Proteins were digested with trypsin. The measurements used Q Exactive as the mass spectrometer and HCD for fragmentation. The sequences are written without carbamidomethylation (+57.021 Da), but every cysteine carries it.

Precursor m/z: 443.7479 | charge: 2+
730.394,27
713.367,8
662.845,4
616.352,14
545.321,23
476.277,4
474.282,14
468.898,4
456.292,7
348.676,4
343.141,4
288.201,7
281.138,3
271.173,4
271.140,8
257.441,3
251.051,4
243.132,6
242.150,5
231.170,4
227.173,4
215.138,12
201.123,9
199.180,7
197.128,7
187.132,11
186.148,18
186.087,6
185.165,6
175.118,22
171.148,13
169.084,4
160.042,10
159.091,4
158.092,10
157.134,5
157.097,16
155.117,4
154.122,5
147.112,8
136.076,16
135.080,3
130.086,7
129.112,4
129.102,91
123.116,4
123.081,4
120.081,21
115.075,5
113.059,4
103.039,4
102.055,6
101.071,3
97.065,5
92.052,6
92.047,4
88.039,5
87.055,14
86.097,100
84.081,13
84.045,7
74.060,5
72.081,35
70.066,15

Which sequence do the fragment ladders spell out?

The precursor at m/z 443.7479, charge 2+, has a neutral mass of 885.481 Da.

Start at 19.018 (water plus a proton) and follow the y series from the C-terminus:
y1 175.118: +156.100 = R
y2 288.201: +113.083 = L/I
y3 474.282: +186.081 = W
y4 545.321: +71.039 = A
y5 616.352: +71.031 = A
y6 730.394: +114.042 = N
What is left from the last y ion to MH+: 156.09 = a gap, perhaps R, or G + V

b ions read from the N-terminal end; the starting point is a proton (1.007):
b ion 157.097: +156.090 = a gap, perhaps R, or G + V
b ion 271.140: +114.043 = N

What the steps support is [156.090]NAAWLR; they leave the rest open. Leu and Ile weigh the same, so both are written L.

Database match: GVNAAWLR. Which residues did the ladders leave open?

156.090 Da is GV, whose residues add up to 156.090.
The peptide's calculated mass is 885.482 Da.

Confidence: 0.99
Matched peaks: 72.081 imm V, 86.097 imm L/I, 87.055 imm N, 129.102 a2, 129.112 imm R, 157.097 b2, 158.092 y1-NH3, 159.091 imm W, 175.118 y1, 186.087 int. NA, 271.140 b3, 271.173 y2-NH3, 288.201 y2, 474.282 y3, 545.321 y4, 616.352 y5, 713.367 y6-NH3, 730.394 y6